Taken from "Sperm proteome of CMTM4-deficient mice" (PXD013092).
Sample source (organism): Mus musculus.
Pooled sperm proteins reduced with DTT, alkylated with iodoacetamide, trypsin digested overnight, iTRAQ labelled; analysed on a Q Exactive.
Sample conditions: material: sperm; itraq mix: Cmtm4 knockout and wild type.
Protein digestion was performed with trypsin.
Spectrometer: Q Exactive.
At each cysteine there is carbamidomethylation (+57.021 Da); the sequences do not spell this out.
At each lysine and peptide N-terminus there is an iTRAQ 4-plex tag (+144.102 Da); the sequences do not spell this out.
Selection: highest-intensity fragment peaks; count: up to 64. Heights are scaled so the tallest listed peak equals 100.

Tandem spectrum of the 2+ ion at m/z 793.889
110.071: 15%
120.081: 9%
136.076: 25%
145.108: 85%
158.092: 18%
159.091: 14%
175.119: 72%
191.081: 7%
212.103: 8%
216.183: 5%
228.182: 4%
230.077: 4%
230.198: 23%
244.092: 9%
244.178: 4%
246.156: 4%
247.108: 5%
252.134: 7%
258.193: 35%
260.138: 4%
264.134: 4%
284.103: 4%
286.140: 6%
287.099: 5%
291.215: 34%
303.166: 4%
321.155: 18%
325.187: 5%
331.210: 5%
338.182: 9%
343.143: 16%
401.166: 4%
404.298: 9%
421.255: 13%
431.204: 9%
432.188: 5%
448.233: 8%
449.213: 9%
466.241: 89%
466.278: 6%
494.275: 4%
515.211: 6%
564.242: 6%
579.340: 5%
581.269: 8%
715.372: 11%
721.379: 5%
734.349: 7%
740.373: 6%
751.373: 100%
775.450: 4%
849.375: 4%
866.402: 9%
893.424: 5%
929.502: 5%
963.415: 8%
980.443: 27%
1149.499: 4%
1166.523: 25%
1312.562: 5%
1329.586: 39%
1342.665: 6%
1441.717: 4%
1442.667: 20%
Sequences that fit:
  IYWNDGLDQYR | confident
Bonds covered: 10 of 10; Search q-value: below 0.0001; Protein match: Bifunctional 3'-phosphoadenosine 5'-phosphosulfate synthase 1 (Papss1, Q60967); Species: Mus musculus; Measured neutral mass: 1585.763 Da; Stretches of unproven order: none
Peaks accounted for: 175.12 -> y(1) +R | 338.18 -> y(2) +Y | 466.24 -> y(3) +Q | 581.27 -> y(4) +D | 751.37 -> y(6) +GL | 866.40 -> y(7) +D | 980.44 -> y(8) +N | 1166.52 -> y(9) +W | 1329.59 -> y(10) +Y | 258.19 -> b(1) +I | 421.26 -> b(2) +Y | 721.38 -> b(4) +WN | 893.42 -> b(6) +DG | 158.09 -> y(1)-NH3 | 321.16 -> y(2)-NH3 | 448.23 -> y(3)-H2O | 449.21 -> y(3)-NH3 | 564.24 -> y(4)-NH3 | 734.35 -> y(6)-NH3 | 849.38 -> y(7)-NH3 | 963.42 -> y(8)-NH3 | 1149.50 -> y(9)-NH3 | 1312.56 -> y(10)-NH3 | 230.20 -> a(1) | 579.34 -> a(3) | 230.08 -> int ND | 244.09 -> int DQ | 286.14 -> int DGL | 287.10 -> int NDG | 401.17 -> int DGLD | 136.08 -> imm(Y) | 159.09 -> imm(W) | 145.11 -> intact tag